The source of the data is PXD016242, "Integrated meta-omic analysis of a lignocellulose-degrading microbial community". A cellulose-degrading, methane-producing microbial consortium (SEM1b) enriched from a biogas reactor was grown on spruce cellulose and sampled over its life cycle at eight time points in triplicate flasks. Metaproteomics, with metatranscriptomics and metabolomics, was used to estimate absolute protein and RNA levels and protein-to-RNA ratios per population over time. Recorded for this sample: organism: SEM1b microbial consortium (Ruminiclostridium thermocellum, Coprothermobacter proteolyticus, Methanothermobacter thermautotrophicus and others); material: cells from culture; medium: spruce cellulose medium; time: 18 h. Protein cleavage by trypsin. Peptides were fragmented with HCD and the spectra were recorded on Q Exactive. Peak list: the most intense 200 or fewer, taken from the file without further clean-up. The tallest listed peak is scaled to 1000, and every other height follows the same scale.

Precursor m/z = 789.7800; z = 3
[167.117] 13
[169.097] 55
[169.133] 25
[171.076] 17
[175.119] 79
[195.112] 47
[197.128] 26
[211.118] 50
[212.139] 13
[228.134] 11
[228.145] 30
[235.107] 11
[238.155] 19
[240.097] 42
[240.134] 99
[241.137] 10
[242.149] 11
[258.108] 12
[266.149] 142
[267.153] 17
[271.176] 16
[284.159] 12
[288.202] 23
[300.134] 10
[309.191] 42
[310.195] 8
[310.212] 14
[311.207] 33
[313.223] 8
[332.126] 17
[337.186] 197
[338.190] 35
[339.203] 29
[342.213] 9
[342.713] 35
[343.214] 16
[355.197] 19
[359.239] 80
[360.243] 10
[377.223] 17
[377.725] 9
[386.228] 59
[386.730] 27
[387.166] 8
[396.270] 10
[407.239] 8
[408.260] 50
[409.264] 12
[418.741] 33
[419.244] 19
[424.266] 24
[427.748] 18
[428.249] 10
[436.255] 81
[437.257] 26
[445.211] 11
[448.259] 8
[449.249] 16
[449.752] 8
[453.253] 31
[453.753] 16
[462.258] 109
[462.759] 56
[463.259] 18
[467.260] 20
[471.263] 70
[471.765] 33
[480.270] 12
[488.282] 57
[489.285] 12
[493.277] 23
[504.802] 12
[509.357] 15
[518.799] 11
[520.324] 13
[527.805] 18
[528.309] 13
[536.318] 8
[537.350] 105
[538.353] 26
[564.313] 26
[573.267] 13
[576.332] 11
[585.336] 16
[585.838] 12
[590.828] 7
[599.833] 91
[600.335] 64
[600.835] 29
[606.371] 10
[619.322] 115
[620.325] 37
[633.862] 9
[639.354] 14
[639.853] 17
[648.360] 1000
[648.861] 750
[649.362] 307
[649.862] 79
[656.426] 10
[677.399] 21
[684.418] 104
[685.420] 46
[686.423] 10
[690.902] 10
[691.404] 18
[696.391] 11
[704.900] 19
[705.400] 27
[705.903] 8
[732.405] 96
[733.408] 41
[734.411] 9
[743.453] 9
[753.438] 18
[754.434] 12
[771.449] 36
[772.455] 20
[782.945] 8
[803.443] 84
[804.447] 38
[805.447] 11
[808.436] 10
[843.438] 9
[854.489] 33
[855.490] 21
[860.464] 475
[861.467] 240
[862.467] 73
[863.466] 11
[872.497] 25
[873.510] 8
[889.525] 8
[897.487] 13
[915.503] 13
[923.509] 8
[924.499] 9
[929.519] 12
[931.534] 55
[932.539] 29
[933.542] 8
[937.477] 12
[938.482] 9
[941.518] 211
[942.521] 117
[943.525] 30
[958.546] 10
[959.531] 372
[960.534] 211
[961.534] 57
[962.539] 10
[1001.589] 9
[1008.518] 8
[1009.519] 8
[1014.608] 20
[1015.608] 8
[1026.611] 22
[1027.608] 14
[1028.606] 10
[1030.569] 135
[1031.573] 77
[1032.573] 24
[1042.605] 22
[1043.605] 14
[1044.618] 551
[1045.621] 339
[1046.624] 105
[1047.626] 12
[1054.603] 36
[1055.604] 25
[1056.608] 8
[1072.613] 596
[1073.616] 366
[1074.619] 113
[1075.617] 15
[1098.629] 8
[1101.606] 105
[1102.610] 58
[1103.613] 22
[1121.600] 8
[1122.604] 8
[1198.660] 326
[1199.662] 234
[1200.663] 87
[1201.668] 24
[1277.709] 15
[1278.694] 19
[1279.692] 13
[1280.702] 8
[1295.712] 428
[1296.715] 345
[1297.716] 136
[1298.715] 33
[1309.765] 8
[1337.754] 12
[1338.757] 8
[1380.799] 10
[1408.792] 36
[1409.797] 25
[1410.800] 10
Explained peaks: none made
Sequence: no peptide assigned